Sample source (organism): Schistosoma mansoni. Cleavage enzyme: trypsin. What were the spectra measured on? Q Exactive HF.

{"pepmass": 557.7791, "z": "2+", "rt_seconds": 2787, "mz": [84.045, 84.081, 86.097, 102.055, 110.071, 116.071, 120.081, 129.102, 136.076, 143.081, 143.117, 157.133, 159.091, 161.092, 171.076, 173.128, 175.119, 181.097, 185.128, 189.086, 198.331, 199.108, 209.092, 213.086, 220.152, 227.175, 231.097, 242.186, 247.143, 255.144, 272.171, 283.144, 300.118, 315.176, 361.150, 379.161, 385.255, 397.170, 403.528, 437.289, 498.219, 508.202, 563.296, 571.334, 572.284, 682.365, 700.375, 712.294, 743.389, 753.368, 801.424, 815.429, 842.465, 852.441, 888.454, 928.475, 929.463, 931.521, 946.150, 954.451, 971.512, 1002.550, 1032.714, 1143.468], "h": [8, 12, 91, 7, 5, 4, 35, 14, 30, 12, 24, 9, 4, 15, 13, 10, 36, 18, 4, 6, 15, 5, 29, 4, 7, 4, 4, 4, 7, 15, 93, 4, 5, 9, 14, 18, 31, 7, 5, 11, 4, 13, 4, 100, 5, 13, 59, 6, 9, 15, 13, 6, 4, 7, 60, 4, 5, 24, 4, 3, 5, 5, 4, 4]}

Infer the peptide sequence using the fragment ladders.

The precursor has m/z 557.7791 and charge 2+, which gives a neutral mass of 1113.544 Da.

y series read C-terminus first; origin at water plus a proton (19.018):
y1 175.119: +156.101 = R
y2 272.171: +97.052 = P
y3 385.255: +113.084 = L/I
y4 571.334: +186.079 = W
y5 700.375: +129.041 = E
y6 801.424: +101.049 = T
y7 888.454: +87.030 = S
MH+ - last y ion: 226.10 = tentatively E + P, order unknown

Combined: <gap 226.10>STEWLPR. These steps give only the mass of each gap. L is written for L/I.

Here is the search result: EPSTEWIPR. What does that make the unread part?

226.10: EP, 226.095 by calculation
Whole peptide: calculated 1113.545 Da, measured 1113.544.

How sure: 99%
Interpreted peaks: 84.045 imm E-H2O | 86.097 imm L/I | 102.055 a1 | 159.091 imm W | 161.092 int. ST-CO | 171.076 int. ST-H2O | 175.119 y1 | 189.086 int. ST | 199.108 a2 | 209.092 b2-H2O | 213.086 int. TE-H2O | 231.097 int. TE | 255.144 y2-NH3 | 272.171 y2 | 385.255 y3 | 397.170 b4-H2O | 571.334 y4 | 682.365 y5-H2O | 700.375 y5 | 712.294 b6-H2O | 801.424 y6 | 888.454 y7